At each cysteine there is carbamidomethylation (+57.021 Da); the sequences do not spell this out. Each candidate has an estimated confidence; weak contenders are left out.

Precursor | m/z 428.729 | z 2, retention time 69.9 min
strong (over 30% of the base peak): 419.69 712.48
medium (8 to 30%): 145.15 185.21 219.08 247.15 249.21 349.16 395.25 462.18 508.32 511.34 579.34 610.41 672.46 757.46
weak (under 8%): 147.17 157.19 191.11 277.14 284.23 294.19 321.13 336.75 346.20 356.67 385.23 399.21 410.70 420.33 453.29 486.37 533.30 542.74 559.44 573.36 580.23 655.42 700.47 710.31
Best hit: GSGFITFK
Chance of being right: 0.99
Matched intensity: 51%; Cleavages seen: 6 of 7; Protein: RRM domain-containing protein (AB1Y20_020853, A0AB34JYM3); Residues: 183-190; Protein's organism: Prymnesium parvum; Neutral mass: 855.443 Da; Order not fixed by the main ion series: G1-S2
Fragment matches: 147.17 (y1), 294.19 (y2), 395.25 (y3), 508.32 (y4), 655.42 (y5), 712.48 (y6), 145.15 (b2), 349.16 (b4), 462.18 (b5), 710.31 (b7), 277.14 (y2-NH3), 419.69 (precursor-H2O++)

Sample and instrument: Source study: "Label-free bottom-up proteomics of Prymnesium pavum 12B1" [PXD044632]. Taxon: Prymnesium parvum. The enzyme used for digestion was trypsin. The mass spectrometer used was Orbitrap Fusion, with CID as the fragmentation method. Low-resolution MS/MS; allow 0.5 m/z on fragment masses.